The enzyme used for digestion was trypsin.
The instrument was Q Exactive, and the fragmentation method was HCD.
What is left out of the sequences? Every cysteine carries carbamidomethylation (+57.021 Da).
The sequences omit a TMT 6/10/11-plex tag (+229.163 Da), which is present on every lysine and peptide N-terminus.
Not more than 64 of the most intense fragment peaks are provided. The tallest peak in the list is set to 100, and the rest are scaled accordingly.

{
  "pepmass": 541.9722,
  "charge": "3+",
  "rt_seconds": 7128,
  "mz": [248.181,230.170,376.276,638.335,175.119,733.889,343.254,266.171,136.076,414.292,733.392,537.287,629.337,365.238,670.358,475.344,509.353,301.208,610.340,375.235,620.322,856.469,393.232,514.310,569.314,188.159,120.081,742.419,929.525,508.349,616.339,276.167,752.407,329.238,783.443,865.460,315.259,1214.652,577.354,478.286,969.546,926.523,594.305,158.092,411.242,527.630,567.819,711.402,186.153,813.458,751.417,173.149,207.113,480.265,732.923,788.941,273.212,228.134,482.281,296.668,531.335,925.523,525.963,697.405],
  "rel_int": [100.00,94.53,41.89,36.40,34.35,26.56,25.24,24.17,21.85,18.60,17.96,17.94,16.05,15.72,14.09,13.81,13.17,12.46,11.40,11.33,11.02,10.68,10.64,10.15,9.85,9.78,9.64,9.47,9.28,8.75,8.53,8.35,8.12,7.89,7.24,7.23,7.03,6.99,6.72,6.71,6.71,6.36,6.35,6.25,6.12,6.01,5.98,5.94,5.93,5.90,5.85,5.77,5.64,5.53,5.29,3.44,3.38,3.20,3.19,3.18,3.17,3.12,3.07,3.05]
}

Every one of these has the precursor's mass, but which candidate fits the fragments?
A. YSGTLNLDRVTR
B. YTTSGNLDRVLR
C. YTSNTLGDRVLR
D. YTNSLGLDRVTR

(A)
Ion types: b and y; matched: 12 for A, 3 for B, 3 for C and 8 for D.

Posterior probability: 0.99
Peak labels: 175.119: y1; 276.167: y2; 375.235: y3; 531.335: y4; 266.171: y4²⁺; 616.339: y11²⁺; 393.232: b1; 480.265: b2; 537.287: b3; 638.335: b4; 751.417: b5; 865.460: b6; 158.092: y1-NH3; 514.310: y4-NH3; 629.337: y5-NH3; 742.419: y6-NH3; 856.469: y7-NH3; 969.546: y8-NH3; 1214.652: y11-NH3; 620.322: b4-H2O; 365.238: a1; 610.340: a4; 136.076: immonium Y; 230.170: tag ion